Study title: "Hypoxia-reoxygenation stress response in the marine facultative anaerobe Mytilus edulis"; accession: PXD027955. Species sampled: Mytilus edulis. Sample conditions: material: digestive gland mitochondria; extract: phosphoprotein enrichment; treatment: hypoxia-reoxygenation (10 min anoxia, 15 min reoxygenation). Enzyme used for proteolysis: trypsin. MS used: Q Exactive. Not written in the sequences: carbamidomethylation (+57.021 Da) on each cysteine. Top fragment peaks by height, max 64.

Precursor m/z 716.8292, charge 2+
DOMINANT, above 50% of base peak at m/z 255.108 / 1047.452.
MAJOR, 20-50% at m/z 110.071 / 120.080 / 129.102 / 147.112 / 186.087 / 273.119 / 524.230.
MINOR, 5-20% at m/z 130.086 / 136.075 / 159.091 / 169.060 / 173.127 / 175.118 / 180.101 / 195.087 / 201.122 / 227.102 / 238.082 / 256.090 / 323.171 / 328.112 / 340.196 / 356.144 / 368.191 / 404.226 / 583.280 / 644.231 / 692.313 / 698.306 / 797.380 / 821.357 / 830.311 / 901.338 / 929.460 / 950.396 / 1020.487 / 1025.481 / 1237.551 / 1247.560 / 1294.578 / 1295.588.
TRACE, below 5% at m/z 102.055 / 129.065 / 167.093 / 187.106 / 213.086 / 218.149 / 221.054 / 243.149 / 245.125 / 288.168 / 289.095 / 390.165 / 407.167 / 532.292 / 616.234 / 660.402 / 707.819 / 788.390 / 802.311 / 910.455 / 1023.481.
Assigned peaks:
- 102.06: immonium E
- 129.07: internal GA
- 129.10: y1-H2O
- 130.09: y1-NH3
- 147.11: y1
- 159.09: immonium W
- 169.06: b2-NH3
- 186.09: b2
- 201.12: y2-NH3
- 218.15: y2
- 227.10: internal PE
- 245.13: a3
- 255.11: b3-H2O
- 256.09: b3-NH3
- 273.12: b3
- 289.10: internal CGA
- 356.14: internal PEE
- 368.19: b4-H2O
- 404.23: y3
- 524.23: y9^2+
- 644.23: internal PEECGA
- 692.31: y6
- 707.82: parent-H2O^2+
- 821.36: y7
- 950.40: y8
- 1047.45: y9
- 1247.56: y11
Leading candidate: GQSLPEECGAWAK (99%)
Chemical formula: C61H93N17O21S | Precursor error: -1.0 ppm | Matched intensity: 59%